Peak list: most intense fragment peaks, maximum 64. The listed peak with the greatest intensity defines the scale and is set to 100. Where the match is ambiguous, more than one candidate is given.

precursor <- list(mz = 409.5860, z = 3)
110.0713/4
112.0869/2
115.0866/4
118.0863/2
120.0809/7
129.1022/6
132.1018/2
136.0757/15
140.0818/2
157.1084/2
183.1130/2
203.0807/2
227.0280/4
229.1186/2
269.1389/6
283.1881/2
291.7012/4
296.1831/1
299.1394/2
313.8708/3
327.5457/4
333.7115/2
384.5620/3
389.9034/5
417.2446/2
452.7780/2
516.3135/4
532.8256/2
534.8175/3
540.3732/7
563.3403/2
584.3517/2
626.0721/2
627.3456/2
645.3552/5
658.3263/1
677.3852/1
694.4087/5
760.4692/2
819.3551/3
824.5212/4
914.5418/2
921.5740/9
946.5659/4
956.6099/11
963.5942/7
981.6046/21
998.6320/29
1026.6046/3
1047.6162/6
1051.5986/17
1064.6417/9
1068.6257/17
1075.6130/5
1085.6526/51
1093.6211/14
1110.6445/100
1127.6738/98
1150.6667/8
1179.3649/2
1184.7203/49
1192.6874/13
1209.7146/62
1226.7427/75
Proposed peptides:
1. RRIREIREV, 90%
Modified residues: none
Elemental formula: C51H95N21O14
Precursor mass error: -0.5 ppm
Intensity explained: 16%
Bond coverage: 5 of 8
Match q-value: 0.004
Organism: Homo sapiens
Observed mass: 1225.736 Da
Marked peaks: 112.0869 immonium R-NH3, 118.0863 y(1), 157.1084 b(2)(2+), 229.1186 y(2)-H2O, 283.1881 b(4)-NH3(2+), 291.7012 b(4)(2+), 296.1831 b(2)-NH3, 516.3135 y(4), 627.3456 y(5)-H2O, 645.3552 y(5), 694.4087 b(5)-NH3, 824.5212 b(6), 914.5418 y(7), 963.5942 b(7)-NH3, 1226.7427 prec

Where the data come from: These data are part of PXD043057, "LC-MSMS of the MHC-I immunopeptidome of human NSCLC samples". This one is from Homo sapiens. Experimental condition: material: lung tumor tissue; clinical group: non-small cell lung carcinoma; extract: MHC class I immunoprecipitation (W6/32), eluted peptides. Note that the peptides were measured with no protease digestion. Which instrument? orbitrap.